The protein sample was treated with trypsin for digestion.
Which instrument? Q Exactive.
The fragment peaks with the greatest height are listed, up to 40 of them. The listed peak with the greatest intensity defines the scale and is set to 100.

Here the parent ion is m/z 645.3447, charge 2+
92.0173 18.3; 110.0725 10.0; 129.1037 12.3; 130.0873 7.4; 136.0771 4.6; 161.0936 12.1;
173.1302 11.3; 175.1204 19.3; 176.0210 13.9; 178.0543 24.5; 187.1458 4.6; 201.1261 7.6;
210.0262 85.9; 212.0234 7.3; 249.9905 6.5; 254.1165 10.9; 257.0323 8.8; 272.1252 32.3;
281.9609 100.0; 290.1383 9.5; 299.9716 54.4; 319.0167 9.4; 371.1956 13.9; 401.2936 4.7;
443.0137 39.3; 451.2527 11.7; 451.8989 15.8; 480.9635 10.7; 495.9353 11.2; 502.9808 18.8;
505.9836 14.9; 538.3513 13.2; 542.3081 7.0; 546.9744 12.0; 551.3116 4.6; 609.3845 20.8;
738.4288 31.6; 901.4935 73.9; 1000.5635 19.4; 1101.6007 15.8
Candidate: TSTVYEAHILR (confidence 0.99)
Modified residues: none
Calculated mass: 1288.6776 Da
Mass error: -2.1 ppm
Matched intensity: 38%
Backbone bonds with an ion: 8 of 10
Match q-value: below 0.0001
Precursor neutral mass: 1288.675 Da
Fragment ions: 175.1204 is y1 | 401.2936 is y3 | 538.3513 is y4 | 609.3845 is y5 | 738.4288 is y6 | 901.4935 is y7 | 451.2527 is y7++ | 1000.5635 is y8 | 1101.6007 is y9 | 551.3116 is y9++ | 290.1383 is b3 | 542.3081 is y9-H2O++ | 272.1252 is b3-H2O | 371.1956 is b4-H2O | 161.0936 is a2 | 110.0725 is Imm-H | 136.0771 is Imm-Y